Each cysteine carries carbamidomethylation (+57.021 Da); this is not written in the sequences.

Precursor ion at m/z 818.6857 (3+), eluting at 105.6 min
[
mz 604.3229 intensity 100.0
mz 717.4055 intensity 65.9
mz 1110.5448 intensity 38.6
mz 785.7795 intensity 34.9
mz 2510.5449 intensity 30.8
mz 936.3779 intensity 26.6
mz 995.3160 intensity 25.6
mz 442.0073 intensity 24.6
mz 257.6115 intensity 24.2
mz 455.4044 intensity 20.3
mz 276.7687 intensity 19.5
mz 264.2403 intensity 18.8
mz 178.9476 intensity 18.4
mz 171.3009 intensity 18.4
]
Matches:
#1 RYSDENGNM(+15.99)DFDNYIGCLVR 60%
#2 anything else 40%
Fragment assignments:
* 604.3229 = y5
* 717.4055 = y6
* 936.3779 = b8

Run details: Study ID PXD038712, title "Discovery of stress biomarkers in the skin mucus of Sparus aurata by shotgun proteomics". This one is from Sparus aurata. The sample: material: skin mucus; treatment: hypoxia. The sample was digested using trypsin. Mass spectrometer: Q Exactive.